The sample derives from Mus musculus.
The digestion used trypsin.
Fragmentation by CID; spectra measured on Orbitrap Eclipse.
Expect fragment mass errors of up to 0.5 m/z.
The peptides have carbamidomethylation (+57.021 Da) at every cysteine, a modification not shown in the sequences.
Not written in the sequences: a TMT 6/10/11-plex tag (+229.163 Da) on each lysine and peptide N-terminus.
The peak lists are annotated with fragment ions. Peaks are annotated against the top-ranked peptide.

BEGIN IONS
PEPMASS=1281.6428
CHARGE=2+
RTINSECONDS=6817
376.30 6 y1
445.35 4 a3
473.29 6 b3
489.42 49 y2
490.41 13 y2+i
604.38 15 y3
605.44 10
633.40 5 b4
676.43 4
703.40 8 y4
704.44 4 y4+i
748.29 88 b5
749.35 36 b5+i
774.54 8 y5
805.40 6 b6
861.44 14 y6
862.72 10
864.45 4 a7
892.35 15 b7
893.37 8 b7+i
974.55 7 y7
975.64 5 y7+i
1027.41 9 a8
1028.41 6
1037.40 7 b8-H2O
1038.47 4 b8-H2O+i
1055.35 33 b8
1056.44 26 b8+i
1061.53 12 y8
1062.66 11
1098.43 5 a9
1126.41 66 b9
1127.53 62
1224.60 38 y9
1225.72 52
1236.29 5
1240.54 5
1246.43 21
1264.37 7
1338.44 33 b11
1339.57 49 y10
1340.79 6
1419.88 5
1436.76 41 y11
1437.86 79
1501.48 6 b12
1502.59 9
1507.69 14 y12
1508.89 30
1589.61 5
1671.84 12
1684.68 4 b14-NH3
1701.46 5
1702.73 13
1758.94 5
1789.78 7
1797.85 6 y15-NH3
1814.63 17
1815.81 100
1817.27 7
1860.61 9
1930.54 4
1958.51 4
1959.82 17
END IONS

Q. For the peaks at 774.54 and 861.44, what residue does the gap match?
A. Spacing 86.90 -> serine (S), residue mass 87.03.

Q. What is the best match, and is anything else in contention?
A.
- GSVCDGSYAPDYSLSAVDLK 0.99

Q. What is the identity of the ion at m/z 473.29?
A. You are looking at b3 at m/z 473.29, which corresponds to the first 3 residues (GSV), charge 1+.

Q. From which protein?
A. Dual specificity calcium/calmodulin-dependent 3',5'-cyclic nucleotide phosphodiesterase 1A (Pde1a, Q61481), residues 479 to 498.

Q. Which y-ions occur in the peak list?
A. y1, y2, y3, y4, y5, y6, y7, y8, y9, y10, y11 and y12.